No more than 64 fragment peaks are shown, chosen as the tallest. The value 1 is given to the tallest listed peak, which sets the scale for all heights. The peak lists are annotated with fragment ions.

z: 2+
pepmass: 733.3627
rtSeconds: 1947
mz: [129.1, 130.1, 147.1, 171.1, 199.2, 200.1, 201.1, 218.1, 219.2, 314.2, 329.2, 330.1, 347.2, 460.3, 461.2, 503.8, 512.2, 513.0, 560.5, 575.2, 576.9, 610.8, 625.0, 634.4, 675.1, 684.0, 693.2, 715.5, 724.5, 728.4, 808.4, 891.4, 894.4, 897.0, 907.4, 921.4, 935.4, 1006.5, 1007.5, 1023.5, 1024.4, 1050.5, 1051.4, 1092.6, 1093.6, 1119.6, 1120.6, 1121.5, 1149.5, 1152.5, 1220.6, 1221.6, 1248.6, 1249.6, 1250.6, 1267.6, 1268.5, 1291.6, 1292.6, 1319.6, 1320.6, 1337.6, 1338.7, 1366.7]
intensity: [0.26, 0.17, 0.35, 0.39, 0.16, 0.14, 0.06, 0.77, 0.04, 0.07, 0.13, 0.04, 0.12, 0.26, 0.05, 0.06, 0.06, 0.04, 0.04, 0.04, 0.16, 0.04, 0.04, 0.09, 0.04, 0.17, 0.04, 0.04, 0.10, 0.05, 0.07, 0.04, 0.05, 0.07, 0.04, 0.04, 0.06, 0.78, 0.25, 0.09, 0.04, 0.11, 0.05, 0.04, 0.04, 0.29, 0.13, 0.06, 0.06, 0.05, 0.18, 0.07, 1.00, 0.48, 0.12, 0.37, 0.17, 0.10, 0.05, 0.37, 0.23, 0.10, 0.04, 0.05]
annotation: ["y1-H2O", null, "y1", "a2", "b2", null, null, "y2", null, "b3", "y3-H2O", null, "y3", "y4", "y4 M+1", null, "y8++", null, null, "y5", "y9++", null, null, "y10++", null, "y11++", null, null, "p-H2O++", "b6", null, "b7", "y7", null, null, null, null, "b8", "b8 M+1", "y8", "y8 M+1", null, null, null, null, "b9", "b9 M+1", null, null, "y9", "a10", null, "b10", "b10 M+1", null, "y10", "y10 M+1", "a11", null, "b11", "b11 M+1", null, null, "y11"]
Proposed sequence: VVDEERYDIEAK
Assignment confidence: confident, 99%
Mods: none | Molecular formula: C63H100N16O24 | Precursor mass error: +0.8 ppm | Matched intensity: 82% | Bonds covered: 11 of 11 | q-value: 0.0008 | Species: Homo sapiens | Measured neutral mass: 1464.711 Da | Order taken from the database: none

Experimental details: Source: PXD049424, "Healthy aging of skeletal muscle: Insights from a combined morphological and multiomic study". Organism: Homo sapiens. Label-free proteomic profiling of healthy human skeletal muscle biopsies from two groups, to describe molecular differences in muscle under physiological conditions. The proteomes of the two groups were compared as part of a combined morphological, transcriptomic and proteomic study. The sample: material: skeletal muscle biopsy; clinical group: healthy (no neuromuscular disorder); extract: whole tissue protein lysate, tryptic digest. The enzyme used for digestion was trypsin. Instrument: Orbitrap Fusion Lumos (fragmentation by HCD). Fragment masses are of low resolution, good to about 0.5 m/z.